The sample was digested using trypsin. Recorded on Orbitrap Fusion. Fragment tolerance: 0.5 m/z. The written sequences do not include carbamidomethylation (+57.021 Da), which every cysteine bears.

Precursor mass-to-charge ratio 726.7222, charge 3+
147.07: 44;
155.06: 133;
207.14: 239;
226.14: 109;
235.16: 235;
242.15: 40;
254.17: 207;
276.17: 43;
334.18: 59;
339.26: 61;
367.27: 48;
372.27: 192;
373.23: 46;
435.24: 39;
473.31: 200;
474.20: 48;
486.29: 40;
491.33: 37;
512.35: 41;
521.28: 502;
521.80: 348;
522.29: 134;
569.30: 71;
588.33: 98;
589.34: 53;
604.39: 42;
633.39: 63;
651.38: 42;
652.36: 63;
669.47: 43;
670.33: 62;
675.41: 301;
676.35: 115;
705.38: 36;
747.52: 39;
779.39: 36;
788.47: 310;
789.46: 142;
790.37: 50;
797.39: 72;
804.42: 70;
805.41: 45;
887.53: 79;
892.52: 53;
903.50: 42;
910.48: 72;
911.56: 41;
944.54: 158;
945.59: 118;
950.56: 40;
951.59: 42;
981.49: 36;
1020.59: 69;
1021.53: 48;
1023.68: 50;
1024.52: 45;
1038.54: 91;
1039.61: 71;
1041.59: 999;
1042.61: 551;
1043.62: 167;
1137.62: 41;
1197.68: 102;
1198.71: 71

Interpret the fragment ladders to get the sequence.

The precursor, m/z 726.7222 with charge state 3+, has neutral mass 2177.145 Da.

Reading from the C-terminal end, the y series starts at water plus a proton (19.018):
y1 147.07: +128.05 = K/Q
y3 372.27: +225.20 = a gap that fits K/Q + P (order open)
y4 473.31: +101.04 = T
y5 588.33: +115.02 = D
y6 675.41: +87.08 = S
y7 788.47: +113.06 = L/I
y8 887.53: +99.06 = V
y9 944.54: +57.01 = G
y10 1041.59: +97.05 = P
y? 1197.68: +156.09 = a gap that fits R, or G + V (order open)
From the final y ion to the whole peptide (MH+): 980.47 = an unread stretch

b series, N-terminal residue first, counted from a proton (1.007):
b2 235.16: +234.15 = a gap that fits A + Y, or F + S, or H + P, or M(+15.99) + S (order open)
b3 334.18: +99.02 = V
b4 435.24: +101.06 = T
b6 669.47: +234.23 = a gap that fits A + Y, or F + S, or H + P, or M(+15.99) + S (order open)
b7 797.39: +127.92 = K/Q
b8 910.48: +113.09 = L/I
b9 981.49: +71.01 = A
b10 1038.54: +57.05 = G
b11 1137.62: +99.08 = V

So far the sequence reads [234.15 Da]VT[234.23 Da](K/Q)LAGVPGVLSDT[225.20 Da](K/Q), with masses in place of the unread parts. L is written for L/I.

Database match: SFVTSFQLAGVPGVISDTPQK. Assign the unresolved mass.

234.15 Da is SF, whose residues add up to 234.100.
234.23 Da is SF, whose residues add up to 234.100.
225.20 Da is PQ, whose residues add up to 225.111.
Its calculated mass is 2177.137 Da, and the precursor gives 2177.145.

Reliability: 99%
Peak labels: y1 (147.07) | a2 (207.14) | b2 (235.16) | b3 (334.18) | y3 (372.27) | y3 isotope (373.23) | b4 (435.24) | y4 (473.31) | y4 isotope (474.20) | y10-H2O(2+) (512.35) | y10(2+) (521.28) | b11(2+) (569.30) | y5 (588.33) | b6-H2O (651.38) | b6 (669.47) | y6 (675.41) | y6 isotope (676.35) | b7-H2O (779.39) | y7 (788.47) | y7 isotope (789.46) | b7 (797.39) | y8 (887.53) | b8-H2O (892.52) | b8 (910.48) | b8 isotope (911.56) | y9 (944.54) | y9 isotope (945.59) | b9 (981.49) | b10-H2O (1020.59) | b10 (1038.54) | b10 isotope (1039.61) | y10 (1041.59) | y10 isotope (1042.61) | b11 (1137.62) | y12 (1197.68) | y12 isotope (1198.71)